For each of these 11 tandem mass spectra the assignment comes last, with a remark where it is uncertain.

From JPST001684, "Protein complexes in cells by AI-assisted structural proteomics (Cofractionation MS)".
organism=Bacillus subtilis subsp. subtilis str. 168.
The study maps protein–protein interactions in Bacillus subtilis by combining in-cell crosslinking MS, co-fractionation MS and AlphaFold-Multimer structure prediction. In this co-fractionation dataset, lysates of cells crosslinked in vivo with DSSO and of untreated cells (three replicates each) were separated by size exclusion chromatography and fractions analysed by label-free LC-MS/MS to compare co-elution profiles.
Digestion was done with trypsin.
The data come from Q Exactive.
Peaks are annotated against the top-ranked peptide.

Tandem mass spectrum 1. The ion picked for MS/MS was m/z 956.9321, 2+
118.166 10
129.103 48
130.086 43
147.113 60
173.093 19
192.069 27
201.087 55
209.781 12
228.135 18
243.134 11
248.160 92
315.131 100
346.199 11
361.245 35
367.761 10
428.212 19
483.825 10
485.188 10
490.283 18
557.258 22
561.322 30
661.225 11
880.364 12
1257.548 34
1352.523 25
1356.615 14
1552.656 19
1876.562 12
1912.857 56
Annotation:
mz,ion
315.131,b3
248.160,y2
147.113,y1
1912.857,precursor
201.087,b2
129.103,y1-H2O
130.086,y1-NH3
361.245,y3
1257.548,y11
561.322,y5
1352.523,b12
557.258,b5
173.093,a2
428.212,b4
1552.656,b14
490.283,y4
228.135,int. NL
1356.615,y12
880.364,b8
243.134,int. LE
Top candidate: AENLEVSDEEVDAELTK plus a sodium ion in place of a proton (+21.982 Da), site not determined (90%)

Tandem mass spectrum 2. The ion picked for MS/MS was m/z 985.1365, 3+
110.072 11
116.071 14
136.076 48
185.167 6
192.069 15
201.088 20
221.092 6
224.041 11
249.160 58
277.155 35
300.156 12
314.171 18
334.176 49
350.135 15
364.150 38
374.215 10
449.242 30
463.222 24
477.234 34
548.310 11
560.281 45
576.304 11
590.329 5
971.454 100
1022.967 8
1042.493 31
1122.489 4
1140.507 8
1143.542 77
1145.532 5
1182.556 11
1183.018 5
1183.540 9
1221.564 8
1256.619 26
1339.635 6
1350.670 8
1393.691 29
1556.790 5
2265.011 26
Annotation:
mz,ion
971.454,y10
1143.542,y12
249.160,a2
334.176,b3
136.076,immonium Y
560.281,y6
364.150,int. YGE(+14.02)
277.155,b2
477.234,b4
1042.493,y11
449.242,a4
1393.691,y14
2265.011,y23
1256.619,y13
201.088,int. GE(+14.02)
314.171,int. GE(+14.02)I
350.135,int. DAY
110.072,immonium H
1182.556,y24++
374.215,y4
1022.967,y21++
221.092,int. YG
590.329,b5
Top candidate: IYGE(+14.02)IVGYGSTGDAYHITAPAQDGEGGAR(+14.02) (25%) / IYGE(+14.02)IVGYGSTGDAYHITAPAQDGE(+14.02)GGAR (15%) / other (60%)
Too few site-determining ions to place the modification firmly.

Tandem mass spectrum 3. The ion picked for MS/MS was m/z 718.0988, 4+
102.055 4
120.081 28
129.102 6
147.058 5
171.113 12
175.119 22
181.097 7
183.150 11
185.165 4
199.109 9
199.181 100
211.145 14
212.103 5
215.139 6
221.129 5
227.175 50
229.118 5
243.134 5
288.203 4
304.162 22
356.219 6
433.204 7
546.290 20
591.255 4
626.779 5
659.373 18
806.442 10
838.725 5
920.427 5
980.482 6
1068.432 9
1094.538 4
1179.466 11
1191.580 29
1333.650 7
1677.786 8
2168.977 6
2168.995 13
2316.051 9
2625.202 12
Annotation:
mz,ion
199.181,a2
227.175,b2
1191.580,y9
120.081,immonium F
175.119,y1
304.162,y2
546.290,y4
659.373,y5
2168.995,y19
171.113,int. PT-CO
2625.202,y23-H2O
806.442,y6
199.109,int. PT
2316.051,y20
433.204,y3
181.097,int. PT-H2O
1333.650,y11
215.139,int. LE-CO
356.219,b3
980.482,y7
212.103,int. PN
243.134,int. LE
229.118,int. DI
102.055,immonium E
1094.538,y8
Top candidate: LLEPTFGGVNLEDIAAPNC(+71.04)FIIEER plus a calcium ion in place of two protons (+37.947 Da), site not determined (40%) / other (60%)

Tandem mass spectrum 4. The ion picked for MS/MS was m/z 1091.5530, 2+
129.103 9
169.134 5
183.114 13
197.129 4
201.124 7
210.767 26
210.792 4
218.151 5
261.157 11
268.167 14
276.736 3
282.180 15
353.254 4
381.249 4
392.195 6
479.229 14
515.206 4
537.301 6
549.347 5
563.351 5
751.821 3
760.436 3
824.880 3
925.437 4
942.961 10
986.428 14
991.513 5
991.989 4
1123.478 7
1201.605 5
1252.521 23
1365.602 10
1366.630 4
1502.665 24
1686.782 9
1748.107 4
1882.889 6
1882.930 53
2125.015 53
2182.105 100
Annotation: no ion series assigned
Top candidate: unassigned

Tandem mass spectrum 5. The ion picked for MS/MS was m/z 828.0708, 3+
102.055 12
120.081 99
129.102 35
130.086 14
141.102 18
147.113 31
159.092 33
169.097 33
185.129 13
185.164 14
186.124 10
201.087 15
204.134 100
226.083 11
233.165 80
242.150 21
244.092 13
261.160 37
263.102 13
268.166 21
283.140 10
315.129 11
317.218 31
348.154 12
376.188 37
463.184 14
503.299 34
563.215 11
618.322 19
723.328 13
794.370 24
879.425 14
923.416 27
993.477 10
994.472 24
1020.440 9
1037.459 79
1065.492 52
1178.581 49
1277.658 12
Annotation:
mz,ion
204.134,y2
120.081,immonium F
233.165,a2
1037.459,b9
1065.492,y9
1178.581,y10
261.160,b2
376.188,b3
129.102,y1-H2O
503.299,y4
159.092,immonium W
169.097,int. PA
317.218,y3
147.113,y1
923.416,b8
794.370,b7
994.472,y8
268.166,int. PAV
618.322,y5
141.102,int. PA-CO
201.087,int. EA
463.184,int. DFEA
130.086,y1-NH3
879.425,y7
185.129,int. IA
263.102,int. DF
723.328,b6
244.092,int. EN
348.154,int. FEA
1277.658,y11
102.055,immonium E
315.129,int. AEN
226.083,int. EN-H2O
186.124,y2-H2O
283.140,int. NPA
1020.440,b9-NH3
Top candidate: FLDFEAAENPAVIAN(+0.98)NFDWIGK (90%) / FLDFEAAENPAVIANN(+0.98)FDWIGK (5%)
Too few site-determining ions to place the modification firmly.

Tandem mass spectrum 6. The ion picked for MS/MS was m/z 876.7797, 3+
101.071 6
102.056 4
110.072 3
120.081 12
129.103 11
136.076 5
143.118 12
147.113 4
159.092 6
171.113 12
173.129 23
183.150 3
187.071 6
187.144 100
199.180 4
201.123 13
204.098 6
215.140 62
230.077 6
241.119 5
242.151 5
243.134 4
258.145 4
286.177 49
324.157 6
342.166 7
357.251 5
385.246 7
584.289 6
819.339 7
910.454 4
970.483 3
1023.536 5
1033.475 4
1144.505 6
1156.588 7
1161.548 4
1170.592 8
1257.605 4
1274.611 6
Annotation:
mz,ion
187.144,a2
215.140,b2
286.177,b3
143.118,int. AV-CO
171.113,int. AV
1170.592,b11
819.339,y7
385.246,b4
101.071,immonium Q
204.098,y2
1144.505,y10-NH3
187.071,y2-NH3
1274.611,y11
230.077,int. ND
1023.536,b10-H2O
242.151,int. IQ
357.251,a4
910.454,b9-H2O
102.056,immonium E
243.134,int. IE
1033.475,y9
258.145,int. KE
1161.548,y10
1257.605,y11-NH3
Top candidate: TIAVSD(+14.02)PETIELAIQTLKEENDNA (20%) / TIAVSDPE(+14.02)TIELAIQTLKEENDNA (20%) / other (60%)
Too few site-determining ions to place the modification firmly.

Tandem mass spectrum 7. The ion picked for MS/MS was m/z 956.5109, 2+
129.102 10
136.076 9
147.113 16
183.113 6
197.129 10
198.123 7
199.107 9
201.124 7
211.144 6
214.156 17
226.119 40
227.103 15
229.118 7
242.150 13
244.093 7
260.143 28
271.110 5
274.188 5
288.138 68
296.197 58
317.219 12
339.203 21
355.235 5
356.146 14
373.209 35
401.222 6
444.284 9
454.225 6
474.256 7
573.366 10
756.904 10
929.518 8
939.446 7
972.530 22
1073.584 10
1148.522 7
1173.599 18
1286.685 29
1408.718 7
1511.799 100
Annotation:
mz,ion
1511.799,y13
288.138,b2
226.119,int. PQ
1286.685,y11
260.143,a2
339.203,int. IPQ
1173.599,y10
214.156,int. QI-CO
147.113,y1
242.150,int. QI
317.219,y3
129.102,y1-H2O
573.366,y5
198.123,int. PQ-CO
229.118,int. ID
201.124,int. ID-CO
401.222,b3
211.144,int. IP
Top candidate: LC[+71.0371]IPQIDEEQVLE[+14.0157]GLK (35%) / other (65%)

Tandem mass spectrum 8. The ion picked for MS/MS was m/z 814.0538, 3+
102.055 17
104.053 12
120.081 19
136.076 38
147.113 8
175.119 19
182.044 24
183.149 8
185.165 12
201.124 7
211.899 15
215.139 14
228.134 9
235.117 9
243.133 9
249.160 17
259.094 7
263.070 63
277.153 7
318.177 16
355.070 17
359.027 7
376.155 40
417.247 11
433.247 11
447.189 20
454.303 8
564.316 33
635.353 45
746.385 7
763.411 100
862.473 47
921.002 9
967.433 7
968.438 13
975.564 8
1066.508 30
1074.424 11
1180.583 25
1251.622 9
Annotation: no ion series assigned
Top candidate: unidentified

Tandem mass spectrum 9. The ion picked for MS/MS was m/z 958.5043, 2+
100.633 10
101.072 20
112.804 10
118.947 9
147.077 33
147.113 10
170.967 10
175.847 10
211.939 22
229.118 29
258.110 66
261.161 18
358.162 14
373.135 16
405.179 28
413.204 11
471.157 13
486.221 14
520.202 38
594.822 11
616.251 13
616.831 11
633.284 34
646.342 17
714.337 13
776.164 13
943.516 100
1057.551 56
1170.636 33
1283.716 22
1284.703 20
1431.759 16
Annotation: no ion series assigned
Top candidate: unidentified

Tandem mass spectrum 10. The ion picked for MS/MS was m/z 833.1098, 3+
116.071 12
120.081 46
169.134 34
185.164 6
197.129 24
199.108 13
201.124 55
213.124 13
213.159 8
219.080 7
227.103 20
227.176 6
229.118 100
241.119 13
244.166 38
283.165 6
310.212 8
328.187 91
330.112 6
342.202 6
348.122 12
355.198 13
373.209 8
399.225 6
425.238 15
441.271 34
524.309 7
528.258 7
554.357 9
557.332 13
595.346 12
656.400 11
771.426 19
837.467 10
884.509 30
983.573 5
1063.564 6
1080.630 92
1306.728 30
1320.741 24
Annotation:
mz,ion
229.118,b2
1080.630,y10
328.187,b3
201.124,a2
120.081,immonium F
244.166,y2
441.271,b4
169.134,int. PV-CO
884.509,y8
197.129,int. PV
1320.741,y12
227.103,int. EP
771.426,y7
425.238,int. PVID
213.124,int. PE(+14.02)-CO
355.198,y3-H2O
241.119,int. PE(+14.02)
557.332,y5
199.108,int. EP-CO
595.346,int. PVIDVA
348.122,int. ESM
656.400,y6
554.357,b5
213.159,int. LV
310.212,int. PVI
373.209,y3
219.080,int. SM
524.309,int. PVIDV
330.112,int. ESM-H2O
227.176,int. IL
399.225,int. IDVA
185.164,int. LV-CO
983.573,y9
Top candidate: DLVILESMEFPE(+14.02)PVIDVAIEPK (35%) / DLVILESME(+14.02)FPEPVIDVAIEPK (30%) / DLVILE(+14.02)SMEFPEPVIDVAIEPK (20%) / other (15%)
Too few site-determining ions to place the modification firmly.

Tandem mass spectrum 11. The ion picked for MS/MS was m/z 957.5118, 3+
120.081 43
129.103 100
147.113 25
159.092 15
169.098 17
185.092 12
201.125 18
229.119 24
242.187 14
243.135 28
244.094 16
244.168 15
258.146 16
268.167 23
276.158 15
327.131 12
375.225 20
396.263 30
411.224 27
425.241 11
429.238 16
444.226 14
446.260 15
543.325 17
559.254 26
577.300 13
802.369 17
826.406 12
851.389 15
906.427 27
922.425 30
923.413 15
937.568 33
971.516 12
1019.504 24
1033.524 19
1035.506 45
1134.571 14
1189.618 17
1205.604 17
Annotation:
mz,ion
129.103,y1-H2O
120.081,immonium F
937.568,b9
396.263,int. LKPG
906.427,y8
411.224,b4-H2O
147.113,y1
1019.504,y9
229.119,b2
268.167,int. PGL
375.225,y3
201.125,a2
1189.618,y11
258.146,y2-H2O
429.238,b4
446.260,y4
276.158,y2
444.226,int. PAFQ
577.300,y5
Top candidate: IDLSLKPGLPAFQD(+14.02)TAAVLAEEMAVEK (35%) / other (65%)